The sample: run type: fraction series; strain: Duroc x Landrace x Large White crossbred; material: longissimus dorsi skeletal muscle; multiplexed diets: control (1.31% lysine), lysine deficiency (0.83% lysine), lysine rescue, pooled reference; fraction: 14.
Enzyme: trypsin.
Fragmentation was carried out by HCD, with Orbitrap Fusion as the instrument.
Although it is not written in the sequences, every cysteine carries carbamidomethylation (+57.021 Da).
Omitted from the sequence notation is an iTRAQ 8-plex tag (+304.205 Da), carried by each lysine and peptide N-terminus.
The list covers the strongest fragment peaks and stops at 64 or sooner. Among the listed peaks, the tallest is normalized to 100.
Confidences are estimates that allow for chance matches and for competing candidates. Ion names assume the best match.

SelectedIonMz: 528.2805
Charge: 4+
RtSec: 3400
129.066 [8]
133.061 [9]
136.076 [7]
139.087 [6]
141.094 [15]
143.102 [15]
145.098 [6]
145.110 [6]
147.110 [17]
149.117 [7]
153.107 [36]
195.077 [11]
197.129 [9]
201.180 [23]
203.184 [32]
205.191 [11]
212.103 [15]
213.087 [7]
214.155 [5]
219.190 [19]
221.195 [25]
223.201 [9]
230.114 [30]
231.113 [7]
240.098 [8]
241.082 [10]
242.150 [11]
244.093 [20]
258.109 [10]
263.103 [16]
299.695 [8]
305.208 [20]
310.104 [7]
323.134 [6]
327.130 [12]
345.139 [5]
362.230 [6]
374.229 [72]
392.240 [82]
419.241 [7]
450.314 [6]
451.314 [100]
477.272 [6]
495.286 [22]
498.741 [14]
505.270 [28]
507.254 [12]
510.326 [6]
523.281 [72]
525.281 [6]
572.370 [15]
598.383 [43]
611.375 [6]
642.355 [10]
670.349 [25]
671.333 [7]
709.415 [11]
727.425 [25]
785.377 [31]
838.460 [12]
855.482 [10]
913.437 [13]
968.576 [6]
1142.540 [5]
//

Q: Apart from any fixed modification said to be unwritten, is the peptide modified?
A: No, none.

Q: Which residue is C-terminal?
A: K, that is, lysine.

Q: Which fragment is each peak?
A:
y1 +K 451.31
y2 +F 598.38
y2++ 299.70
y3 +E 727.43
y4 +Q 855.48
y5 +I 968.58
b1 +S 392.24
b2 +M 523.28
b3 +F 670.35
b4 +D 785.38
b5 +Q 913.44
b7 +TQ 1142.54
y3-H2O 709.42
y4-NH3 838.46
y4-H2O++ 419.24
b2-H2O 505.27
a2 495.29
a3 642.36
int. QT-H2O 212.10
int. QI-CO 214.16
int. QT 230.11
int. QE-H2O 240.10
int. QI 242.15
int. DQ 244.09
int. QE 258.11
int. FD 263.10
int. DQT-H2O 327.13
int. DQT 345.14
whole tag 305.21

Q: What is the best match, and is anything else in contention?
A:
  SMFDQTQIQEFK 0.99

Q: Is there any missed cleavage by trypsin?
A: No site was missed.

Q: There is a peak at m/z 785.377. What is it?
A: The peak at m/z 785.377 is b4: the first 4 residues (SMFD), charge 1+.

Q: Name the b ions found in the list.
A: b1, b2, b3, b4, b5 and b7.

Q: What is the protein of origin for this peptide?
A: Myosin light chain 11 (MYL11, A0A5G2RLS9), residues 60 to 71 (other genes whose proteins hold it: 2).